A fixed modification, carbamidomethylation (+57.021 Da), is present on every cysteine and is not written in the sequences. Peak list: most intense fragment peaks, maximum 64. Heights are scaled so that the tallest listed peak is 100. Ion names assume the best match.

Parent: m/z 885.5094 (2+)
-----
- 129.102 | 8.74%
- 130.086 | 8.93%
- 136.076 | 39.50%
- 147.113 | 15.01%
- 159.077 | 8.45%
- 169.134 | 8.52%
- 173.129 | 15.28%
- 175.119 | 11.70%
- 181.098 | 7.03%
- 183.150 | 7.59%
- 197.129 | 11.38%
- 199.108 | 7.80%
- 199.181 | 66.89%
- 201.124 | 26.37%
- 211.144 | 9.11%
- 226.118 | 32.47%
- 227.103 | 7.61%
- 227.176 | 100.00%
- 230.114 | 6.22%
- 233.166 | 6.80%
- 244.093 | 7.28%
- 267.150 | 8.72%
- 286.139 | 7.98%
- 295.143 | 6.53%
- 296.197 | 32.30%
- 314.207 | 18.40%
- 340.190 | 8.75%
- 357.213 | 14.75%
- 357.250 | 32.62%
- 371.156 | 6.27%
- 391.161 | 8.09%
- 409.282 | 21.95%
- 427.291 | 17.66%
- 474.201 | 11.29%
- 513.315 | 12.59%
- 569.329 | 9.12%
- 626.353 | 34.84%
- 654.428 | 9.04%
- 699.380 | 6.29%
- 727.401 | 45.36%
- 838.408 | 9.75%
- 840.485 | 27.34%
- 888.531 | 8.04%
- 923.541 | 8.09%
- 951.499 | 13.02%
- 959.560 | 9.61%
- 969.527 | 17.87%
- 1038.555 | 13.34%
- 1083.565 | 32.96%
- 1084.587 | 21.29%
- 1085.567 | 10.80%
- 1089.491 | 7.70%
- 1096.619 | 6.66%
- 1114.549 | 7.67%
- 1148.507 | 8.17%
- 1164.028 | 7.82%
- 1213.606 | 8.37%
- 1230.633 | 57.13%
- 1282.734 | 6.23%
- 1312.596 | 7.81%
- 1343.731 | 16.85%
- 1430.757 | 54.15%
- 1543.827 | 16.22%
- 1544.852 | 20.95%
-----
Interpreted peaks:
m/z 147.113: y1
m/z 357.250: y3
m/z 569.329: y5
m/z 626.353: y6
m/z 727.401: y7
m/z 840.485: y8
m/z 969.527: y9
m/z 1083.565: y10
m/z 1230.633: y11
m/z 1343.731: y12
m/z 1430.757: y13
m/z 1543.827: y14
m/z 227.176: b2
m/z 427.291: b4
m/z 129.102: y1-H2O
m/z 130.086: y1-NH3
m/z 1213.606: y11-NH3
m/z 409.282: b4-H2O
m/z 199.181: a2
m/z 159.077: internal TG
m/z 173.129: internal IS-CO
m/z 183.150: internal PL-CO
m/z 201.124: internal IS
m/z 211.144: internal PL
m/z 244.093: internal NE
m/z 296.197: internal LIS-H2O
m/z 314.207: internal LIS
m/z 371.156: internal TGPD
m/z 391.161: internal FNE
Match: ILISLFNEITGPDPLK [0.99]
PTMs: none

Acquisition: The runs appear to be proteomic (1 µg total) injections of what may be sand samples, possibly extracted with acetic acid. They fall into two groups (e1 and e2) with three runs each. Apparently 1 µg total protein injected on a Q Exactive with a 12 cm column at room temperature; acetic acid may have been used in extraction. Proteolytic enzyme: trypsin. MS2 fragmentation method: HCD.